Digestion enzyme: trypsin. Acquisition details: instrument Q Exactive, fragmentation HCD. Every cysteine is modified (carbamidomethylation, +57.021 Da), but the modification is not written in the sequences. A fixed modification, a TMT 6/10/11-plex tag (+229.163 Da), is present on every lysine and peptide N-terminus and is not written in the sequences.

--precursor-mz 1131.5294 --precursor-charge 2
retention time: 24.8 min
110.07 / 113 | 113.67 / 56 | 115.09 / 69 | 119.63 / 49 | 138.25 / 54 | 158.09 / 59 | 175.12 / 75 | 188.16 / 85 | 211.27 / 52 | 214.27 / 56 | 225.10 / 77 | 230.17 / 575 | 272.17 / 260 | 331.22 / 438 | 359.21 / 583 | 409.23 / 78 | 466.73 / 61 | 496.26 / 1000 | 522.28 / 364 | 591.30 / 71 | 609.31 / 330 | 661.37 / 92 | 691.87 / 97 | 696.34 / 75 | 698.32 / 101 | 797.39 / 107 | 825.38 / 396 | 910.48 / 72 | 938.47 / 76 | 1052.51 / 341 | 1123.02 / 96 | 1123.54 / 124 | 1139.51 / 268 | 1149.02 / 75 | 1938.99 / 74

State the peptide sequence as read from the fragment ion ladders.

The neutral mass is 2261.044 Da for the 2+ precursor at m/z 1131.5294.

Start at 19.018 (water plus a proton) and follow the y series from the C-terminus:
y1 175.12: +156.10 = R
y2 272.17: +97.05 = P
y3 409.23: +137.06 = H
y4 496.26: +87.03 = S
y6 698.32: +202.06 = a gap (could be A + M, or D + S, in either order)
y 1139.51: +441.19 = a gap, left open
Going from the last y ion to the whole peptide (MH+): 1122.54 = a gap, left open

b series from the N-terminal end, starting value H+ (1.007):
b1 359.21: +358.20 = E with the terminal +229.16
b2 522.28: +163.07 = Y
b3 609.31: +87.03 = S
b4 696.34: +87.03 = S
b5 825.38: +129.04 = E
b6 938.47: +113.09 = L/I
b7 1052.51: +114.04 = N
b8 1123.54: +71.03 = A

Result: EYSSELNA[441.19][202.06]SHPR, incomplete where a mass is shown. Each L may be isoleucine.

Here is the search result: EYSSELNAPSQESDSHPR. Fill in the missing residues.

PSQE weighs 441.186, for the gap of 441.19.
SD weighs 202.059, for the gap of 202.06.
The peptide's calculated mass is 2261.040 Da.

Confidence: confident, 99%
Explained peaks:
  175.12 y_1
  272.17 y_2
  409.23 y_3
  496.26 y_4
  698.32 y_6
  1139.51 y_10
  359.21 b_1
  522.28 b_2
  609.31 b_3
  696.34 b_4
  825.38 b_5
  938.47 b_6
  1052.51 b_7
  1123.54 b_8
  158.09 y_1-NH3
  591.30 b_3-H2O
  331.22 a_1
  797.39 a_5
  910.48 a_6
  1123.02 precursor-NH3^2
  225.10 int. SH
  110.07 Imm-H
  230.17 cleaved tag